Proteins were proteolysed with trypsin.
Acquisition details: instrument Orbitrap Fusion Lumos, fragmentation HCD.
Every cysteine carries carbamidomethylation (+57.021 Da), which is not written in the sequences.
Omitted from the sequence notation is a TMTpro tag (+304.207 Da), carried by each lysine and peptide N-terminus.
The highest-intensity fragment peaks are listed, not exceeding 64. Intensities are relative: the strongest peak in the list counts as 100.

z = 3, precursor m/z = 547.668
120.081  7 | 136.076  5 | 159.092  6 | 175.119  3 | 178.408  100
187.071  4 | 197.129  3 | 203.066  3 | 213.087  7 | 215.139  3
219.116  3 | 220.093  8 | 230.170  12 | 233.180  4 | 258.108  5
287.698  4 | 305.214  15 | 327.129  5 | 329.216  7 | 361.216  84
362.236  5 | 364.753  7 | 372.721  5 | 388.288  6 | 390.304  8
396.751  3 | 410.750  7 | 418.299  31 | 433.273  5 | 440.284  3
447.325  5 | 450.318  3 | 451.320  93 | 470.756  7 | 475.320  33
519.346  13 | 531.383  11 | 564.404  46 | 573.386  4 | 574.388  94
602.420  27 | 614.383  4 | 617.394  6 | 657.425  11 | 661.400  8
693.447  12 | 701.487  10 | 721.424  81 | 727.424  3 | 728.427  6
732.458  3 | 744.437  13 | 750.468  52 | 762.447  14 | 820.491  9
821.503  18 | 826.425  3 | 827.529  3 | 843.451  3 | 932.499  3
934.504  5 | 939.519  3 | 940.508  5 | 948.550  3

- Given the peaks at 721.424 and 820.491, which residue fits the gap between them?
  Gap of 99.067 observed, consistent with residue mass 99.068 for valine (V).

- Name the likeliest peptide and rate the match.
  * GLVM[Oxidation]VAGELK (confidence 99%)

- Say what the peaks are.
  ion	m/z
b3	574.39
y1	451.32
b4	721.42
y4	750.47
y2	564.40
b2	475.32
y5	821.50
intact tag	305.21
y3	693.45
b4-CH4SO	657.43
b5	820.49
b1	362.24
internal AGE	258.11
a2	447.33
internal GE	187.07
y4-H2O	732.46
b7	948.55
b6-CH4SO	827.53

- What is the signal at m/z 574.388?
  The identity of the m/z 574.388 peak is b3: the first 3 residues (GLV), charge 1+.

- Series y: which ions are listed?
  y1, y2, y3, y4 and y5.